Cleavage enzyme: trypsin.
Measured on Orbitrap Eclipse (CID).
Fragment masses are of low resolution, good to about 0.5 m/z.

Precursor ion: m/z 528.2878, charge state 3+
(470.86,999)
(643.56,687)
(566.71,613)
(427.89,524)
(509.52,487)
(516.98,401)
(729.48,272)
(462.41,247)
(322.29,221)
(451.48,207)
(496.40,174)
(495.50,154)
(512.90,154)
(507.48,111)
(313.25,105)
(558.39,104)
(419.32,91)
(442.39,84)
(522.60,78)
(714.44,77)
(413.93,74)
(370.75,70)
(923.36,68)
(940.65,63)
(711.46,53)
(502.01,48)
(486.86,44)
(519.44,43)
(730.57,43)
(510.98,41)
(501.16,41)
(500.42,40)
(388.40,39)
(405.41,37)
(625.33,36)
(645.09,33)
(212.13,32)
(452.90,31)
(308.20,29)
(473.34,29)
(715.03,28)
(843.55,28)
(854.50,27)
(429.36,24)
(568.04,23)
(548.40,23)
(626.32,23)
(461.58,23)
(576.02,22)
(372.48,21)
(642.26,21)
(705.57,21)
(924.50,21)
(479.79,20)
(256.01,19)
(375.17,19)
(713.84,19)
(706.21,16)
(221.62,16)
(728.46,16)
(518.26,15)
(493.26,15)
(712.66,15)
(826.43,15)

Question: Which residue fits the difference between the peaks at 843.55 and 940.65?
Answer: The gap amounts to 97.10; the matching residue is proline (P) at residue mass 97.05.

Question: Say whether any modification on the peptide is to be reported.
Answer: Yes, the peptide bears a TMTpro tag on the N-terminus and a TMTpro tag on K8.

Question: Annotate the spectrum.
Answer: 451.48 [y1], 729.48 [y3], 843.55 [y4], 940.65 [y5], 470.86 [y5++], 442.39 [b1], 643.56 [b3], 322.29 [b3++], 854.50 [b5], 427.89 [b5++], 509.52 [b6++], 566.71 [b7++ or y2], 730.57 [y3 isotope]

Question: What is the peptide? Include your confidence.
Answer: [TMTpro]-HSNPNYDK[TMTpro]
How sure: 99%

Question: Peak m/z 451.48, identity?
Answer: You are looking at y1 at m/z 451.48, which corresponds to the last residue (K), charge 1+.

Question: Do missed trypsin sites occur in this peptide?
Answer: Missed sites: 0.